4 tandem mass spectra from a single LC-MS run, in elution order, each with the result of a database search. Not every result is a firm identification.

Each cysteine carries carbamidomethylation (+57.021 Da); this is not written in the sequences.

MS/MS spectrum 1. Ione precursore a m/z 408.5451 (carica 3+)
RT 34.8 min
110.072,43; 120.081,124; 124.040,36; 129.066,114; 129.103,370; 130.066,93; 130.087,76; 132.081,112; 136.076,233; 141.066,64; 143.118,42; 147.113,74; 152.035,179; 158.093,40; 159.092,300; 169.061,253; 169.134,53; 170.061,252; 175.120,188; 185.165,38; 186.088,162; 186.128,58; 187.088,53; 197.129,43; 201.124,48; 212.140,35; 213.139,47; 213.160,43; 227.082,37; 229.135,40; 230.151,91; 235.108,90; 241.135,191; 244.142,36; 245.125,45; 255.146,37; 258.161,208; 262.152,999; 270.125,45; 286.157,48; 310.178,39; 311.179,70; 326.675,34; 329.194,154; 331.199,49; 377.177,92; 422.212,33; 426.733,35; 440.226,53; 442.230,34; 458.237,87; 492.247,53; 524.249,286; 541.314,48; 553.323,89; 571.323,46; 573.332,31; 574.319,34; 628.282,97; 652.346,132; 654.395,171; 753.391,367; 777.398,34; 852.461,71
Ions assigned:
  175.120 y1
  262.152 y2
  377.177 y3
  524.249 y4
  652.346 y5
  326.675 y5++
  753.391 y6
  852.461 y7
  426.733 y7++
  186.088 b2
  244.142 y2-H2O
  245.125 y2-NH3
  169.061 b2-NH3
  158.093 a2
  201.124 VT internal
  212.140 TK-H2O internal
  230.151 TK internal
  258.161 WV-CO internal
  286.157 WV internal
  492.247 TKFD internal
  120.081 imm. F
  159.092 imm. W
Sequences that fit:
  GQWVTKFDSR (99%)
Calculated monoisotopic mass: 1222.6095 Da; Backbone bonds with an ion: 8 of 9; Protein: Pigment epithelium-derived factor (SERPINF1, P36955); Residues: 215-224

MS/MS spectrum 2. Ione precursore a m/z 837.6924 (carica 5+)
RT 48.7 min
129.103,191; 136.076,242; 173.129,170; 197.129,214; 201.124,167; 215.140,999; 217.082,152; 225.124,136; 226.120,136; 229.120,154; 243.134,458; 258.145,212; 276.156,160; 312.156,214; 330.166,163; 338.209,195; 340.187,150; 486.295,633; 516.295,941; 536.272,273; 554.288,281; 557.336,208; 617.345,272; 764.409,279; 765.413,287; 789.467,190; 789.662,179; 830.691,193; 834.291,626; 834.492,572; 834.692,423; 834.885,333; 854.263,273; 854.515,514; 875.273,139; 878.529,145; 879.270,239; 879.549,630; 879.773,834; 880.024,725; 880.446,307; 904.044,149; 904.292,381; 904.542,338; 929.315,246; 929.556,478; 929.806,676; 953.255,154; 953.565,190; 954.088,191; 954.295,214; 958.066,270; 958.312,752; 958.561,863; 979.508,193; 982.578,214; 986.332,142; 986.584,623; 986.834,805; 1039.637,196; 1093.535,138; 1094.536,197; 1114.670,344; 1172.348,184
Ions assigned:
  276.156 y2
  486.295 y4
  557.336 y5
  878.529 y23+++
  1039.637 y27+++
  1114.670 y29+++
  243.134 b2
  129.103 y1-H2O
  258.145 y2-H2O
  225.124 b2-H2O
  338.209 b3-H2O
  554.288 b5-H2O
  215.140 a2
  834.291 prec-NH3^5
  312.156 LDT-H2O internal
  330.166 LDT internal
  340.187 PLE internal
  834.492 prec-NH3^5 iso1
  834.692 prec-NH3^5 iso2
  834.885 prec-NH3^5 iso3
Sequences that fit:
  ELLDTVTAPQKNLKSASRIVFEKKLRIKSSFVAPLEK (60%)
  something unlisted (40%)

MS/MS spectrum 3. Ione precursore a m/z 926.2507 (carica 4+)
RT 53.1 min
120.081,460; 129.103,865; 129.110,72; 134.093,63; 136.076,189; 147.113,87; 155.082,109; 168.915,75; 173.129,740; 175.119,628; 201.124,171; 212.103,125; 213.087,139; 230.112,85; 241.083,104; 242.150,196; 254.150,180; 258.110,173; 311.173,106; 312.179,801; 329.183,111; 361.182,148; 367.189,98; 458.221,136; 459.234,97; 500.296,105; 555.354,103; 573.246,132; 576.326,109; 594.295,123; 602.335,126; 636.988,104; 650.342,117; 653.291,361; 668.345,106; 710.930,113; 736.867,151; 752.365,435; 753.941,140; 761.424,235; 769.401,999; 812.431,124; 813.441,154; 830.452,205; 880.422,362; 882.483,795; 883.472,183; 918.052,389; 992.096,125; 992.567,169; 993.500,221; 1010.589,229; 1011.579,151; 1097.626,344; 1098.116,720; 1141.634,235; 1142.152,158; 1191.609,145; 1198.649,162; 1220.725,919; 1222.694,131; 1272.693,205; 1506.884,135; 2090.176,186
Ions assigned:
  175.119 y1
  312.179 y2
  668.345 y5
  769.401 y6
  882.483 y7
  1010.589 y8
  1220.725 y10
  1506.884 y13
  753.941 y13++
  918.052 y16++
  1097.626 y19++
  1198.649 y21++
  201.124 b2
  329.183 b3
  458.221 b4
  830.452 b7
  650.342 y5-H2O
  752.365 y6-NH3
  992.567 y8-H2O
  602.335 y10-NH3++
  311.173 b3-H2O
  812.431 b7-H2O
  173.129 a2
  212.103 TQ-H2O internal
  213.087 PD internal
  230.112 TQ internal
  242.150 LQ internal
  258.110 QE internal
  120.081 imm. F
  813.441 b7-H2O iso1
Sequences that fit:
  SLQEMKLQSLFDSPDFSKITGKPIKLTQVEHR via the M+1 peak (90%)
Calculated monoisotopic mass: 3699.9658 Da; Backbone bonds with an ion: 15 of 31; Protein: Pigment epithelium-derived factor (SERPINF1, P36955); Residues: 328-359

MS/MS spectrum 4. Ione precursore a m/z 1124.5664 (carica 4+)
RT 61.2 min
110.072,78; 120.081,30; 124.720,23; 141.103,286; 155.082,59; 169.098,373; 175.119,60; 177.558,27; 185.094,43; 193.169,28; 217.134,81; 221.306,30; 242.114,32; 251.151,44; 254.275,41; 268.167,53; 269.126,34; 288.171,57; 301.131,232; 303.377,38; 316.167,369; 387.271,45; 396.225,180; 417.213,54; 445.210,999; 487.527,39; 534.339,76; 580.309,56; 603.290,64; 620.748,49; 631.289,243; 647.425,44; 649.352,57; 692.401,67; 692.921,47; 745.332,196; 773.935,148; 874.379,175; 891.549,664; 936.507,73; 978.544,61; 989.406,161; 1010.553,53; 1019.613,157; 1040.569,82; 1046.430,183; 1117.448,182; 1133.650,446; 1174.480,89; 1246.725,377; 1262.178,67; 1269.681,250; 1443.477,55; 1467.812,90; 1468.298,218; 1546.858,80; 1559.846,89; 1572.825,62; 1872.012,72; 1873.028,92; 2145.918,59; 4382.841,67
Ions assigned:
  175.119 y1
  387.271 y3
  534.339 y4
  647.425 y5
  891.549 y7
  1019.613 y8
  1133.650 y9
  1246.725 y10
  692.401 y11++
  1546.858 y12
  773.935 y12++
  1872.012 y15
  936.507 y15++
  1269.681 y21++
  978.544 y25+++
  242.114 SPG internal
  268.167 PGL internal
  396.225 PGLQ internal
  580.309 PSPGLQ internal
  110.072 imm. H
  120.081 imm. F
  1873.028 y15 iso1
Sequences that fit:
  [Acetyl]-AGFEWNEDGAGTTPSPGLQPAHLTFPLDYHLNQPFIFVLR (90%)
Calculated monoisotopic mass: 4494.2073 Da; Backbone bonds with an ion: 13 of 39; Protein: Pigment epithelium-derived factor (SERPINF1, P36955); Residues: 360-399

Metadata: The sample was taken from Homo sapiens. Protease for the digest: trypsin. Method used for fragmentation: HCD.